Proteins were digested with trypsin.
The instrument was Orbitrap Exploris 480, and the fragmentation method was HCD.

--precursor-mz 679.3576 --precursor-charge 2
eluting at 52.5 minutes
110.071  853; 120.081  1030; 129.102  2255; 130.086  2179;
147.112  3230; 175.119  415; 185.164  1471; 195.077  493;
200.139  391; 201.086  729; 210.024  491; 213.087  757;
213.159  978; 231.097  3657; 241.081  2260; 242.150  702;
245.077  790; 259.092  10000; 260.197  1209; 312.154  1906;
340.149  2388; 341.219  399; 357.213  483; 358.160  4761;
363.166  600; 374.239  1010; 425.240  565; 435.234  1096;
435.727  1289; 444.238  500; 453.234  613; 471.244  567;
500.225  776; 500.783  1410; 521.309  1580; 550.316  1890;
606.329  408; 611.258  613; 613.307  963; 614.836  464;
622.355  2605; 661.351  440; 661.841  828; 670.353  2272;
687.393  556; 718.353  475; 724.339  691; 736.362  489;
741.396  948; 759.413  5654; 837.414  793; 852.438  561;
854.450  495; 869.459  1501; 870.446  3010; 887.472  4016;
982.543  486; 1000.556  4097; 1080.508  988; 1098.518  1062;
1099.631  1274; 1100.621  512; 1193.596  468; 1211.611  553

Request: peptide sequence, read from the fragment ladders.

The precursor ion (m/z 679.3576, charge 2+) has a neutral mass of 1356.701 Da.

Reading the y ions from the C-terminus, with water plus a proton (19.018) as the start:
y1 147.112: +128.094 = K
y2 260.197: +113.085 = L/I
y3 374.239: +114.042 = N
y4 521.309: +147.070 = F
y5 622.355: +101.046 = T
y6 759.413: +137.058 = H
y7 887.472: +128.059 = Q
y8 1000.556: +113.084 = L/I
y9 1099.631: +99.075 = V
What is left from the last y ion to MH+: 258.08 = possibly E + E

For the b series, read from the N-terminus and start from a proton (1.007):
b2 259.092: +258.085 = possibly E + E
b3 358.160: +99.068 = V
b4 471.244: +113.084 = L/I
b6 736.362: +265.118 = a gap that fits H + Q (order open)
b7 837.414: +101.052 = T
b9 1098.518: +261.104 = a gap that fits F + N (order open)
b10 1211.611: +113.093 = L/I
How far from the last b ion to MH+ minus water? 128.09 = K

So far the sequence reads <258.085>VLQHTFNLK, with masses in place of the unread parts. Each L may be isoleucine.

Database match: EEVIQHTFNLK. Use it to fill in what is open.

- EE: calculated 258.085, observed 258.085
The peptide's calculated mass is 1356.704 Da.

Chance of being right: 99%
Matched peaks: 110.071 (imm(H)); 120.081 (imm(F)); 129.102 (y1-H2O); 130.086 (y1-NH3); 147.112 (y1); 185.164 (internal-VI-CO); 213.159 (internal-VI); 231.097 (a2); 241.081 (b2-H2O); 242.150 (internal-IQ); 259.092 (b2); 260.197 (y2); 340.149 (b3-H2O); 341.219 (internal-VIQ); 357.213 (y3-NH3); 358.160 (b3); 363.166 (internal-TFN); 374.239 (y3); 435.234 (y7-H2O(2+)); 435.727 (y7-NH3(2+)); 444.238 (y7(2+)); 453.234 (b4-H2O); 471.244 (b4); 500.225 (internal-HTFN); 500.783 (y8(2+)); 521.309 (y4); 550.316 (y9(2+)); 606.329 (y10-NH3(2+)); 614.836 (y10(2+)); 622.355 (y5); 670.353 (precursor-H2O(2+)); 718.353 (b6-H2O); 736.362 (b6); 741.396 (y6-H2O); 759.413 (y6); 837.414 (b7); 869.459 (y7-H2O); 870.446 (y7-NH3); 887.472 (y7); 982.543 (y8-H2O); 1000.556 (y8); 1080.508 (b9-H2O); 1098.518 (b9); 1099.631 (y9); 1193.596 (b10-H2O); 1211.611 (b10)